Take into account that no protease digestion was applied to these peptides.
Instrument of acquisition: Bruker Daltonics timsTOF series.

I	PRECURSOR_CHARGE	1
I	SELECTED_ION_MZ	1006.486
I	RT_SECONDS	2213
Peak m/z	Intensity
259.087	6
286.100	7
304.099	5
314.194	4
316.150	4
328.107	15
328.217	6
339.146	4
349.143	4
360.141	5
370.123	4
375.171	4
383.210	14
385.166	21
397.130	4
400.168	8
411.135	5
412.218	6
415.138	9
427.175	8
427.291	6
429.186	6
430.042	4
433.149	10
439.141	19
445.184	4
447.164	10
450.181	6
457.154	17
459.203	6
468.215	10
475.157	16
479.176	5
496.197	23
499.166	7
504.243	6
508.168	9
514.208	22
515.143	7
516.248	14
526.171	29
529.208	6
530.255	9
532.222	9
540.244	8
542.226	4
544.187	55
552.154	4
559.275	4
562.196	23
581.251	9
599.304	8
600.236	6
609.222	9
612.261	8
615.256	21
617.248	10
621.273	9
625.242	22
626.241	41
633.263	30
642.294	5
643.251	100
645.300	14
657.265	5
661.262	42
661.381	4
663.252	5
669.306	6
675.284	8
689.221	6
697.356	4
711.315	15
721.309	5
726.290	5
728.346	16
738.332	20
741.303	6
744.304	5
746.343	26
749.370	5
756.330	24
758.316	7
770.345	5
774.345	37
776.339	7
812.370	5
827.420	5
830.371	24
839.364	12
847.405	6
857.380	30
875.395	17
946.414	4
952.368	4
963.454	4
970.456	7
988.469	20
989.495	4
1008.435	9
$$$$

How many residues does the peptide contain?
It has 9 residues.

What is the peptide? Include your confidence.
{"EESESVLTL": 0.99}

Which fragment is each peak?
b2 = 259.09 | internal ESV = 316.15 | y3-H2O = 328.22 | y4-H2O = 427.29 | internal ESES = 433.15 | a4 = 447.16 | b4-H2O = 457.15 | b4 = 475.16 | b5-H2O = 544.19 | b5 = 562.20 | a6 = 633.26 | b6-H2O = 643.25 | b6 = 661.26 | y6 = 661.38 | a7 = 746.34 | b7-H2O = 756.33 | b7 = 774.35 | a8 = 847.41 | b8-H2O = 857.38 | b8 = 875.40 | precursor-H2O = 988.47

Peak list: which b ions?
b2, b4, b5, b6, b7 and b8.